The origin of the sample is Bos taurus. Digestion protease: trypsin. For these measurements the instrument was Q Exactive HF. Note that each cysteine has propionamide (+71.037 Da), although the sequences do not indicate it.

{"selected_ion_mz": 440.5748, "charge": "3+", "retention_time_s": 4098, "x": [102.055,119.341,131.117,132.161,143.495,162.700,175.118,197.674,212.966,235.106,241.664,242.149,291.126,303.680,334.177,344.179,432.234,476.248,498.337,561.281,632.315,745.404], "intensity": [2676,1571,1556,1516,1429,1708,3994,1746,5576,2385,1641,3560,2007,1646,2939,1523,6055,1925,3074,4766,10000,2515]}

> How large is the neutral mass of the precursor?
The expression (m/z − 1.00728) × 3 evaluates to 1318.703 Da.

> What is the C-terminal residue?
Arginine, written R.

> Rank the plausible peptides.
LQYAVIAEAWR
Match probability: 99%

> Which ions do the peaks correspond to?
175.118 is y1, 432.234 is y3, 561.281 is y4, 632.315 is y5, 745.404 is y6, 242.149 is b2, 476.248 is b4, 235.106 is int. YA, 334.177 is int. YAV, 102.055 is imm(E)

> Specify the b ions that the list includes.
b2 and b4.

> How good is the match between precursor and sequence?
Calculated m/z 440.5751 implies an error of -0.6 ppm.